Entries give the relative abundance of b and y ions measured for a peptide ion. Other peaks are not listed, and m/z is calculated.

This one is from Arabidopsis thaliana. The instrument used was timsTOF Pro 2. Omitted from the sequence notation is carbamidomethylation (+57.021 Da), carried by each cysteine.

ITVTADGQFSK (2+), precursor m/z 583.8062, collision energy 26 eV
215.139/0.483 <b2>
415.255/0.490 <b4>
486.292/0.633 <b5>
566.293/0.517 <y5>
681.320/0.898 <y6>
752.357/0.605 <y7>
853.405/1.000 <y8>
952.473/0.667 <y9>
1020.500/0.673 <b10>
1053.521/0.810 <y10>

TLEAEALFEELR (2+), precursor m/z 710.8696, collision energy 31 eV
344.182/0.682 <b3>
415.219/0.490 <b4>
546.288/0.562 <y4>
615.298/0.328 <b6>
693.357/1.000 <y5>
728.383/0.073 <b7>
806.441/0.411 <y6>
877.478/0.703 <y7>
1006.520/0.312 <y8>
1077.557/0.542 <y9>
1206.600/0.323 <y10>

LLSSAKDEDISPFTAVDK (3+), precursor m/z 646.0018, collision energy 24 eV
389.211/1.000 <y7 2+>
432.245/0.571 <y4>
533.293/0.446 <y5>
628.822/0.616 <b12 2+>
680.361/0.356 <y6>
715.398/0.452 <b7>
768.383/0.633 <y14 2+>
777.414/0.678 <y7>
811.899/0.712 <y15 2+>
855.415/0.186 <y16 2+>
864.446/0.243 <y8>
959.468/0.384 <b9>
1159.584/0.294 <b11>

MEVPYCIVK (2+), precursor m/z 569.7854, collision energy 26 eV
261.090/0.656 <b2>
359.265/0.721 <y3>
682.359/0.909 <y5>
779.412/1.000 <y6>
878.480/0.890 <y7>
1007.523/0.520 <y8>

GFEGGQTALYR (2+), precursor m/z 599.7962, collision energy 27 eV
334.140/0.409 <b3>
338.182/0.550 <y2>
391.161/0.697 <b4>
448.183/0.394 <b5>
451.266/0.697 <y3>
522.303/0.727 <y4>
576.241/1.000 <b6>
623.351/0.758 <y5>
677.289/0.480 <b7>
748.326/0.217 <b8>
751.410/0.495 <y6>
808.431/0.621 <y7>
861.410/0.732 <b9>
865.453/0.722 <y8>
994.495/0.429 <y9>

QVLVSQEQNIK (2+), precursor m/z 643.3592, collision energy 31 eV
341.218/1.000 <b3>
631.341/0.206 <y5>
759.400/0.738 <y6>
846.432/0.776 <y7>
945.500/0.860 <y8>
1058.584/0.448 <y9>

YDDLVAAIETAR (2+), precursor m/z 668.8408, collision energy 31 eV
279.098/0.717 <b2>
394.124/0.817 <b3>
476.246/1.000 <y4>
507.209/0.733 <b4>
589.330/0.725 <y5>
606.277/0.558 <b5>
660.367/0.950 <y6>
677.314/0.575 <b6>
731.405/0.167 <y7>
830.473/0.908 <y8>
943.557/0.433 <y9>
990.478/0.333 <b9>
1058.584/0.342 <y10>

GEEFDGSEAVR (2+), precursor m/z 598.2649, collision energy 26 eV
345.224/0.461 <y3>
463.182/0.309 <b4>
474.267/0.657 <y4>
561.299/0.417 <y5>
578.209/0.446 <b5>
618.321/1.000 <y6>
733.348/0.926 <y7>
880.416/0.755 <y8>
1009.458/0.485 <y9>